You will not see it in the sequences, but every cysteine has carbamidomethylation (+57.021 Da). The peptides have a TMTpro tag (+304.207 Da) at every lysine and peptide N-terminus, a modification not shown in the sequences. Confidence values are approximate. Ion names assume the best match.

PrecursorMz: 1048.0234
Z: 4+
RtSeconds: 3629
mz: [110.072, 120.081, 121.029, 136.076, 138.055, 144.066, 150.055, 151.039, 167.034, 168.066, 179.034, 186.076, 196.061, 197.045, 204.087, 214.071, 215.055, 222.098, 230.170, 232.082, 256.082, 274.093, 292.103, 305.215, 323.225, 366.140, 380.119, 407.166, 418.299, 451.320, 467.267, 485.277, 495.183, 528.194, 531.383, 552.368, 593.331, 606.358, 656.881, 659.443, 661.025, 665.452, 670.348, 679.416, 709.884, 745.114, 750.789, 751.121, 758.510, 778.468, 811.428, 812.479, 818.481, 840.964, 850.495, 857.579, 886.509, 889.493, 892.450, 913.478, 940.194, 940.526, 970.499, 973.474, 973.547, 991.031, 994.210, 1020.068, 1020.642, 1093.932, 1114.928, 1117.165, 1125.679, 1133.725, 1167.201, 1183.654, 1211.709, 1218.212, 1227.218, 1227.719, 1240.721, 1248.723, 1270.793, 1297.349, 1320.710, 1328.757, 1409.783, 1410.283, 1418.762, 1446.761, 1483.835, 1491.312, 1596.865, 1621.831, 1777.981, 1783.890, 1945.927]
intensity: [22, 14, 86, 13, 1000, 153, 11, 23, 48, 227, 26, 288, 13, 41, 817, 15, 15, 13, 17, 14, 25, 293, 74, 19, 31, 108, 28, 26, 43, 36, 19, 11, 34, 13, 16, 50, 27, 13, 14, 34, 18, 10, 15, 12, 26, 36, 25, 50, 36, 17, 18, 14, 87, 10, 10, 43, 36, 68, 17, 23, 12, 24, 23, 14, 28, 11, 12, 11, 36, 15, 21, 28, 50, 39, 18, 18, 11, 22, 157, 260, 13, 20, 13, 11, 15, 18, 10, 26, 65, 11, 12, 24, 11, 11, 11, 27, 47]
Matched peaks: y1 at 451.32 | y2 at 552.37 | y3 at 665.45 | b1 at 418.30 | b2 at 531.38 | b3 at 659.44 | b4 at 758.51 | b5 at 857.58 | b6 at 1020.64 | b7 at 1133.73 | b8 at 1270.79 | b9++ at 679.42 | ox HexNAc fragment at 138.06 | ox HexNAc fragment at 144.07 | ox HexNAc-2H2O at 168.07 | ox HexNAc-H2O at 186.08 | ox HexNAc at 204.09 | ox NeuAc-H2O at 274.09 | ox NeuAc at 292.10 | ox HexHexNAc at 366.14 | ox Hex2HexNAc at 528.19 | Y0+++ at 750.79 | Y1+++ at 818.48 | Y3+++ at 940.19 | Y4+++ at 994.21 | Y0++ at 1125.68 | Y1++ at 1227.22 | Y2++ at 1328.76 | Y3++ at 1409.78 | imm H at 110.07 | imm Y at 136.08 | intact tag at 305.22 | Y0+++ isotope at 751.12 | Y3+++ isotope at 940.53 | Y1++ isotope at 1227.72 | Y3++ isotope at 1410.28
Peptide: LLQVVYLHSNNITK, glycosylated (about 1939 Da of glycan, composition uncertain)
Reliability: probable, 90%
Other possibilities: none in contention
Measured neutral mass: 4188.064 Da

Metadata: organism=Homo sapiens. Sample details: material: aortic valve leaflet; extract: guanidine HCl extract, glycopeptide enriched (HILIC-Z); multiplexed groups: control valve, noncalcified and calcified regions of diseased valve, pooled reference. Digestion: trypsin. Fragmentation by HCD; spectra measured on Orbitrap Ascend.